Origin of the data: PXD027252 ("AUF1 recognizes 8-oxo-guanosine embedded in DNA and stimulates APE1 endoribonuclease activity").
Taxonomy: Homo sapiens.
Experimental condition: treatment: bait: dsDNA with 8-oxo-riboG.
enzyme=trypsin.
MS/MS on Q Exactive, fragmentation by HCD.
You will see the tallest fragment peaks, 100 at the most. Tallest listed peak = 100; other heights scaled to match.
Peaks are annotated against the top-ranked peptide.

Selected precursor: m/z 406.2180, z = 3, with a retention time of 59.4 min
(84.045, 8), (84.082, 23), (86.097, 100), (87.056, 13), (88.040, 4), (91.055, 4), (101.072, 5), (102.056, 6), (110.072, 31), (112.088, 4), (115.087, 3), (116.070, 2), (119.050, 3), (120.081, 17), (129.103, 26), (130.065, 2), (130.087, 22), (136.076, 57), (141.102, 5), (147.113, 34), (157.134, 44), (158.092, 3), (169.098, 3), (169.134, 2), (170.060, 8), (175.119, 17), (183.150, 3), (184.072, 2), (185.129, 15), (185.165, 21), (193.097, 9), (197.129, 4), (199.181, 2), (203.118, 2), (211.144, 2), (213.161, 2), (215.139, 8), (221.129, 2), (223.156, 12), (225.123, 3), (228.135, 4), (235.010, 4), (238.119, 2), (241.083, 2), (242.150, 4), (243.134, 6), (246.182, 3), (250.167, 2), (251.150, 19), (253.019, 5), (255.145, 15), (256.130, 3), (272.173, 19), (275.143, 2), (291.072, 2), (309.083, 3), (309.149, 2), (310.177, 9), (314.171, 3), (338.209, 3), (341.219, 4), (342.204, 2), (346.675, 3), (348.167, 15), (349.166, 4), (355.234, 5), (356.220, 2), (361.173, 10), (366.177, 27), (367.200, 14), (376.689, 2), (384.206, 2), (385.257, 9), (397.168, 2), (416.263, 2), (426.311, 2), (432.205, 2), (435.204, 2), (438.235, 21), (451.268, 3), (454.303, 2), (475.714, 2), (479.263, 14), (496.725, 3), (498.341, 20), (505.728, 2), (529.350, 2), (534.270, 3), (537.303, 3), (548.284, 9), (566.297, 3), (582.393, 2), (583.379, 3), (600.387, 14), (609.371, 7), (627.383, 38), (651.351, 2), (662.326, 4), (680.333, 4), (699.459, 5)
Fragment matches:
84.082: immonium K-NH3
86.097: immonium L/I
87.056: immonium N
88.040: immonium D
110.072: immonium H
129.103: y_1-H2O+
130.087: y_1-NH3+
136.076: immonium Y
147.113: y_1+
223.156: a_2+
228.135: internal VAG
251.150: b_2+
310.177: y_2+
342.204: internal LDL
348.167: b_3-H2O+
366.177: b_3+
367.200: y_3+
438.235: y_4+
451.268: a_4+
479.263: b_4+
537.303: y_5+
548.284: b_5-H2O+
566.297: b_5+
651.351: y_6+
662.326: b_6-H2O+
680.333: b_6+
Proposed peptide: HLDLSNVAGYK
Confidence: confident
Theoretical neutral mass: 1215.6248 Da; Precursor mass error: +6.1 ppm; Backbone bonds with an ion: 9 of 10; Observed mass: 1215.632 Da; Order not fixed by the main ion series: H1-L2